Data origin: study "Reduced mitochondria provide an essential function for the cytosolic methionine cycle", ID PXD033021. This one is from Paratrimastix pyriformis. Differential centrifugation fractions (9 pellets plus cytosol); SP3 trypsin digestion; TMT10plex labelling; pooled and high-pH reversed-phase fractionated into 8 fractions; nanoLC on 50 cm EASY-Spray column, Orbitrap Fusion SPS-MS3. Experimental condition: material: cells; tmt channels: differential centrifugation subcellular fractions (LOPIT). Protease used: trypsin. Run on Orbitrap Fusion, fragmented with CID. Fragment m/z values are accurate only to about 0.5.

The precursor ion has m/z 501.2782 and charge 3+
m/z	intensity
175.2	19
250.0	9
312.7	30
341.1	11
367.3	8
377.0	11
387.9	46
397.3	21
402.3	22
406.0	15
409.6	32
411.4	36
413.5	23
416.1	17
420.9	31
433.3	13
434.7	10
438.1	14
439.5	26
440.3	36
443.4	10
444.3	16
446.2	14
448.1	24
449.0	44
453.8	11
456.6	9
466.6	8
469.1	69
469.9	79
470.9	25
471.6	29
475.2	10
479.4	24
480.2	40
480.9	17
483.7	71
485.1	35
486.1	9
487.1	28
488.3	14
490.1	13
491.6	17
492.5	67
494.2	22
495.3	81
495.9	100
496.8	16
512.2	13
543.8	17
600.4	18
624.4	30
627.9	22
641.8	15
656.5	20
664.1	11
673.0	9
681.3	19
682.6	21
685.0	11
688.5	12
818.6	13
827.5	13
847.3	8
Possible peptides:
1) [TMT6plex]-TAPQGHGHAIQR	almost certain
Monoisotopic mass: 1500.8112 Da; Mass error: +1.0 ppm; Intensity explained: 22%; Protein: Hydrolase (PAPYR_455, A0ABQ8UVR1)
Fragment annotation: 175.2 is y1 | 312.7 is y5^2 | 341.1 is y6^2 | 402.3 is b2 | 409.6 is y7^2 | 411.4 is b6^2 | 416.1 is y3 | 495.3 is parent-H2O^3 | 543.8 is b9^2 | 600.4 is b10^2 | 624.4 is y5 | 681.3 is y6 | 818.6 is y7